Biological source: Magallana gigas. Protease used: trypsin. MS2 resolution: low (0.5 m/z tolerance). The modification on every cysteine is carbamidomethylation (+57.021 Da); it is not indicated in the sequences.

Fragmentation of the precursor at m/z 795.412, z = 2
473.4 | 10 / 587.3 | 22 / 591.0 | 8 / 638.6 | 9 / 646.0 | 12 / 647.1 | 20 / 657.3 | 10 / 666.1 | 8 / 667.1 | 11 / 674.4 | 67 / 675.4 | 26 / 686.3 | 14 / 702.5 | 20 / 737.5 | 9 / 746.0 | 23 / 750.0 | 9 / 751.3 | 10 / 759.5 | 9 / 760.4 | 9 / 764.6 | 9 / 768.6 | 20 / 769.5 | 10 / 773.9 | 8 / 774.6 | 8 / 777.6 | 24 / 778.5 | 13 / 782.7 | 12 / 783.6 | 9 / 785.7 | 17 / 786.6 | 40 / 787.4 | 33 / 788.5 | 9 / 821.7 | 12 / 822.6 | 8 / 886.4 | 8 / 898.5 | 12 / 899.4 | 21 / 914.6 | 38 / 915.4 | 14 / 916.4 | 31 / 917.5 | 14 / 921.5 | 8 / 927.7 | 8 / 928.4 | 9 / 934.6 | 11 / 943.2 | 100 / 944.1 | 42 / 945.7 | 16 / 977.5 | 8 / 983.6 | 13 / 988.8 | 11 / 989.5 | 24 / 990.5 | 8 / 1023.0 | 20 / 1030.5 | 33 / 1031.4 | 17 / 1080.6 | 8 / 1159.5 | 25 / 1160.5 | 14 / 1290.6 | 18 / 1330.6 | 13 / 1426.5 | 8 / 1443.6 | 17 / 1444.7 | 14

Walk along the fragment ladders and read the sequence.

The 2+ precursor at m/z 795.412 corresponds to a neutral mass of 1588.809 Da.

From the C-terminus, the y series, with water plus one proton (19.018) as its origin:
y ion 473.4: +454.4 = a gap, not read here
y ion 587.3: +113.9 = N
y ion 674.4: +87.1 = S
y ion 787.4: +113.0 = L/I
y ion 916.4: +129.0 = E
y ion 1030.5: +114.1 = N
y ion 1159.5: +129.0 = E
y ion 1290.6: +131.1 = M
Step from the final y ion to the whole peptide (MH+): 299.2 = maybe L/I + W; order not shown

b series, read from the N-terminus, starting from a proton (1.007):
b ion 1330.6: +1329.6 = a gap, not read here
b ion 1443.6: +113.0 = L/I
Spacing between the final b ion and MH+ minus water: 128.2 = K/Q

The complement of y 473.4 lies 213.2 from b 1330.6: maybe G + R, or N + V; order not shown

Result: [299.2 Da]MENELSN[213.2 Da]L(K/Q), incomplete where a mass is shown. I and L are not distinguished.

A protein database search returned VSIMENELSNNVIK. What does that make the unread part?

VSI weighs 299.185, for the gap of 299.2.
NV weighs 213.111, for the gap of 213.2.
The peptide's calculated mass is 1588.813 Da.

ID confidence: secure, 99%
Matched peaks:
y4	473.4
y5	587.3
y11^2+	646.0
y6-NH3 or b6-NH3	657.3
y6	674.4
y6 isotope	675.4
y12^2+	702.5
y13^2+	746.0
p-H2O^2+	786.6
y7	787.4
y7 isotope	788.5
b8-NH3 or y8-NH3	899.4
y8	916.4
y8 isotope	917.5
y9	1030.5
y9 isotope	1031.4
y10	1159.5
y10 isotope	1160.5
y11	1290.6
b12	1330.6
b13	1443.6
b13 isotope	1444.7